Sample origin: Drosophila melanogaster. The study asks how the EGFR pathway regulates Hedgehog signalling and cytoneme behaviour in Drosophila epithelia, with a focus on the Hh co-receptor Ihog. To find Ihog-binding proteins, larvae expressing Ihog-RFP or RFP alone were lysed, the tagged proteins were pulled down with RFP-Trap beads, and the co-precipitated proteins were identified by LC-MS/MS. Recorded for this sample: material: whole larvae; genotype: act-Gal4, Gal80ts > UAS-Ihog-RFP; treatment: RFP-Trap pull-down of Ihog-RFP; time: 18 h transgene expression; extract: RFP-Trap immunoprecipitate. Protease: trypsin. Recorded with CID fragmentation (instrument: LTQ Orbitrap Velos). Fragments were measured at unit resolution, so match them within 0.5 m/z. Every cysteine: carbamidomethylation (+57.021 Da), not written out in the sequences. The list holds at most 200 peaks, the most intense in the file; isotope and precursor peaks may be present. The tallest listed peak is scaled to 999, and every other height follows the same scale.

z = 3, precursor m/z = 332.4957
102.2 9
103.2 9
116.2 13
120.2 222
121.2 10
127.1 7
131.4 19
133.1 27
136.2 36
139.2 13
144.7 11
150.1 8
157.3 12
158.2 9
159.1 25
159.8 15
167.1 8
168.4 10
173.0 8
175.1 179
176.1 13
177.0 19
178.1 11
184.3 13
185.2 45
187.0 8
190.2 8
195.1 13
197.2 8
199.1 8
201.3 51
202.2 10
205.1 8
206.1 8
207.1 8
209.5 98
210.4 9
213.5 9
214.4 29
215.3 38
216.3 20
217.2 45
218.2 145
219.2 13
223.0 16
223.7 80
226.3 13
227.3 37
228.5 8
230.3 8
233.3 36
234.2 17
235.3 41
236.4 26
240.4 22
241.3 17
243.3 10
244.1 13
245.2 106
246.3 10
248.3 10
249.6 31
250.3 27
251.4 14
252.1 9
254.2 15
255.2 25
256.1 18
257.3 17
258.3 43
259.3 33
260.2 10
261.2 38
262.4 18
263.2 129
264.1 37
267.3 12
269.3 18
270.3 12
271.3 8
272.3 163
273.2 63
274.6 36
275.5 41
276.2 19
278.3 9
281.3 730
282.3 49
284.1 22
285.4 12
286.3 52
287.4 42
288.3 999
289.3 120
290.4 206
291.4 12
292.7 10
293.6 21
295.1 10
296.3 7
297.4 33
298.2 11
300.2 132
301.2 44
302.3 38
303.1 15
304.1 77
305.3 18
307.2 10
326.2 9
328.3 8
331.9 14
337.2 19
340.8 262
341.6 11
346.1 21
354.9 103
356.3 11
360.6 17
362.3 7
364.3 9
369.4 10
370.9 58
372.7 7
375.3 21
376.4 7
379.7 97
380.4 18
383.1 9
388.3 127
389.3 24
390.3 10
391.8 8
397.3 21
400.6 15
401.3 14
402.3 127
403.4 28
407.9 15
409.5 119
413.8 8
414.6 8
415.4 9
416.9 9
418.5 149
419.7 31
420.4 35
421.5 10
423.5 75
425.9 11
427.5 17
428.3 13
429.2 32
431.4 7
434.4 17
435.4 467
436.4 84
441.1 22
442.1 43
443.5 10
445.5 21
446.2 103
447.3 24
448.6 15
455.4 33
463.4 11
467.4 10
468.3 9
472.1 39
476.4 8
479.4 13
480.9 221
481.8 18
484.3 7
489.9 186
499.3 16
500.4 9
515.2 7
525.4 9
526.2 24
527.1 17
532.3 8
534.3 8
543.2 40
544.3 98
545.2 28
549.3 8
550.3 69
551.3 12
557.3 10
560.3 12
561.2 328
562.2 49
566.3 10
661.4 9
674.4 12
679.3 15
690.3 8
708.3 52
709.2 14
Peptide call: CREDFLR (prob. 0.99)
Precursor error: -0.2 ppm
Matched intensity: 47%
Bonds covered: 5 of 6
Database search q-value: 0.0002
From protein: Large ribosomal subunit protein eL21 (RpL21, Q9V9M7)
Protein positions: 101-107
Neutral mass: 994.465 Da
Stretches of unproven order: R2-E3
Annotation:
120.2 F immonium
133.1 a1
175.1 y1
218.2 y3(2+)
223.7 b3(2+)
272.3 b4-H2O(2+)
281.3 b4(2+)
288.3 y2
300.2 b2-NH3
354.9 b5(2+)
402.3 b6-H2O(2+)
418.5 y6(2+)
435.4 y3
436.4 y3 isotope
446.2 b3
447.3 b3 isotope
550.3 y4
551.3 y4 isotope
561.2 b4
562.2 b4 isotope
708.3 b5
709.2 b5 isotope